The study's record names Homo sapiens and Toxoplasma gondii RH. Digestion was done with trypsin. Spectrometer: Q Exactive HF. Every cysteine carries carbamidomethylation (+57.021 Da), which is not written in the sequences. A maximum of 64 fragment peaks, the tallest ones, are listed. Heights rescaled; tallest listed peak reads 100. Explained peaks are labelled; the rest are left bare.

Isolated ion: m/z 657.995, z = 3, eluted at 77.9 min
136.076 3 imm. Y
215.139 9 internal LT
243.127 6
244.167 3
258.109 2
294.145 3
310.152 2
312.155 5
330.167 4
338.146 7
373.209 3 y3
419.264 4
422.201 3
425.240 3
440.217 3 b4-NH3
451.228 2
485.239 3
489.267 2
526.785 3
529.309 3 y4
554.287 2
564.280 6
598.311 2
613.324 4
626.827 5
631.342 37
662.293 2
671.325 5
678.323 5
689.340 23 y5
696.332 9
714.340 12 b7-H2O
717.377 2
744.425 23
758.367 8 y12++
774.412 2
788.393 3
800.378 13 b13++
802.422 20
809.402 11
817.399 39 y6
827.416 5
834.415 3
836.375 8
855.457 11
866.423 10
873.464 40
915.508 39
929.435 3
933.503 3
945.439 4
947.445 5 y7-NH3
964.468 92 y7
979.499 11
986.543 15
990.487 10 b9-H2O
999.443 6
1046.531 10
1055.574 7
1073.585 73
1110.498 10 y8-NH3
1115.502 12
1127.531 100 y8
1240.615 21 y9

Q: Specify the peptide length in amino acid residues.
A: The peptide is 16 residues long.

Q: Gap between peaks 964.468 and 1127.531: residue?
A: The peaks are 163.063 apart, matching tyrosine (Y) with residue mass 163.063.

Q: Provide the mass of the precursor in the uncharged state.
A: Subtract 1.00728 from the m/z and multiply the result by 3: 1970.963 Da.

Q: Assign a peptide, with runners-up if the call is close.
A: QNLTSSTLYFQCRPEK
P(correct): 99%
Next best: none

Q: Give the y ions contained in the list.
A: y3, y4, y5, y6, y7, y8, y9 and y12.

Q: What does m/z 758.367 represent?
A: You are looking at y12++ at m/z 758.367, which corresponds to the last 12 residues (SSTLYFQCRPEK), charge 2+.

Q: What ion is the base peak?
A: It is y8 at m/z 1127.531: the last 8 residues (YFQCRPEK), charge 1+.